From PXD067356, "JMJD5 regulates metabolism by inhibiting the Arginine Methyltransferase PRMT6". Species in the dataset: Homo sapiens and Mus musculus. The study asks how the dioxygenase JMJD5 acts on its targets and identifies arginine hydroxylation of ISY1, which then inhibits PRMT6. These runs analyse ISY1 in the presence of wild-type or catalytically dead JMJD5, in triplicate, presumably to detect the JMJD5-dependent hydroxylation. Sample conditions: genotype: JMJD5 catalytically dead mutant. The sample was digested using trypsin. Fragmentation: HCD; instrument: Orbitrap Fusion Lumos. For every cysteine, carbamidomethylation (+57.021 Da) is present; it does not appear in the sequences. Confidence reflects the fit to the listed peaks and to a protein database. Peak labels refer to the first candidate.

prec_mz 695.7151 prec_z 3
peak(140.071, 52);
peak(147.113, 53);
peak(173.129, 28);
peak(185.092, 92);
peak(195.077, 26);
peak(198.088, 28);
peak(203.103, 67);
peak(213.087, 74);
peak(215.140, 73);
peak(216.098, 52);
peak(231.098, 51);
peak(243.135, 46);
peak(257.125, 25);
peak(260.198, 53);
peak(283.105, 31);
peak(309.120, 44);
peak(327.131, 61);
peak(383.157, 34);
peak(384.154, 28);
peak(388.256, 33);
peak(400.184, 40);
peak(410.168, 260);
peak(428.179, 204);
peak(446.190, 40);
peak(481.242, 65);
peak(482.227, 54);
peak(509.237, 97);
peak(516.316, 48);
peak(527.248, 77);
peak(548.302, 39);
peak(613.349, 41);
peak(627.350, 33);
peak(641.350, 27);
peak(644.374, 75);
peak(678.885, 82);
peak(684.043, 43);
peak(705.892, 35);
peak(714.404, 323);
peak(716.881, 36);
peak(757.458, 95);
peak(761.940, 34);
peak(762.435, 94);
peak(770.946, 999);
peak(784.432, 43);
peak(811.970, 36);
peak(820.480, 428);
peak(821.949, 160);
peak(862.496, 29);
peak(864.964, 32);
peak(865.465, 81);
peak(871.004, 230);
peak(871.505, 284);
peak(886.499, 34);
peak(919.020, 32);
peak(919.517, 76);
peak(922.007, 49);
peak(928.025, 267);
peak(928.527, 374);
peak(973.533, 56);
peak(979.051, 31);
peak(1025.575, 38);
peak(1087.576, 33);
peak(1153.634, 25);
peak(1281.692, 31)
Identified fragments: y(1) +K = 147.113, y(2) +L = 260.198, y(3) +Q = 388.256, y(4) +Q = 516.316, y(5) +Q = 644.374, y(6) +L = 757.458, y(7) +E = 886.499, y(8) +S = 973.533, y(9) +N = 1087.576, y(11)++ +RL = 678.885, y(12)++ +A = 714.404, y(13)++ +L = 770.946, y(14)++ +V = 820.480, y(15)++ +T = 871.004, y(16)++ +N = 928.025, b(2) +ET = 231.098, b(4) +NT = 446.190, y(5)-NH3 = 627.350, y(12)-NH3++ = 705.892, y(13)-H2O++ = 761.940, y(13)-NH3++ = 762.435, y(14)-NH3++ = 811.970, y(15)-NH3++ = 862.496, y(16)-H2O++ = 919.020, y(16)-NH3++ = 919.517, b(2)-H2O = 213.087, b(3)-H2O = 327.131, b(4)-H2O = 428.179, b(5)-H2O = 527.248, a(2) = 203.103, TN-H2O internal = 198.088, EL-CO internal = 215.140, TN internal = 216.098, EL internal = 243.135, QQ internal = 257.125, y(15)++ iso1 = 871.505, y(16)++ iso1 = 928.527
Peptide candidates: {"ETNTVLARLNSELQQQLK": 0.99}
Mods: none | Formula: C88H153N27O31 | Share of listed intensity explained: 75% | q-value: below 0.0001 | Neutral mass: 2084.123 Da